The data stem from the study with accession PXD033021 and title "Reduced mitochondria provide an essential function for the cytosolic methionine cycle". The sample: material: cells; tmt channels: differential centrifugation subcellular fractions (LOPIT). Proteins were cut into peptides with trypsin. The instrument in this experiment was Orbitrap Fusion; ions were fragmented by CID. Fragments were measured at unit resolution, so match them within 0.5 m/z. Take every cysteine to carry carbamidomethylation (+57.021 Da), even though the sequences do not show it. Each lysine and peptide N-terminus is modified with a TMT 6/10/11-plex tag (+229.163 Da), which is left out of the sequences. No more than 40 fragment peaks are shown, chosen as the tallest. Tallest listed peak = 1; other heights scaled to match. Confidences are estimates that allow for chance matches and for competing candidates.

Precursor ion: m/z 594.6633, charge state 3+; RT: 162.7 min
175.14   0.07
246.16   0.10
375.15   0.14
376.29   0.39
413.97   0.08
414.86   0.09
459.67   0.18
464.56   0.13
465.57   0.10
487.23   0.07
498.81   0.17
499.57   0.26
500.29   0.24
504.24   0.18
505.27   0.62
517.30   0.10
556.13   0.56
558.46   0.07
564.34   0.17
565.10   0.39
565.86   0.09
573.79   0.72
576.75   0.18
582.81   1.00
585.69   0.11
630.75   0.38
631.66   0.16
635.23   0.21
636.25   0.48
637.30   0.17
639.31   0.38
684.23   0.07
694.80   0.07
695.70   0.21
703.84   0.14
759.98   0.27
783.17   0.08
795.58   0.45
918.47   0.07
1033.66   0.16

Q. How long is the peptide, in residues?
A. Peptide length = 11 residues.

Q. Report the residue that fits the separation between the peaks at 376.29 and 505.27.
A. The residue matching the gap of 128.98 is glutamate (E), residue mass 129.04.

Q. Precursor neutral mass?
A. (m/z − 1.00728) × 3 = 1780.968 Da.

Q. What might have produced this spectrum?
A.
* DFVDLVDLMEK (confidence 99%)

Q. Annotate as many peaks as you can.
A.
375.15  y4++
376.29  y1
459.67  b6++
487.23  y2-H2O
505.27  y2
517.30  b7++
565.10  b8-H2O++
573.79  b8++
636.25  y3
637.30  y3 isotope
639.31  b9++
694.80  b10-H2O++
703.84  b10++
918.47  b6
1033.66  b7

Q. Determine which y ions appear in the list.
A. y1, y2, y3 and y4.

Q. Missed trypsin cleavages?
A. No missed cleavages.

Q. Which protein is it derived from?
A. Telomere-associated protein RIF1 (PAPYR_7866, A0ABQ8UJ42), residues 39 to 49.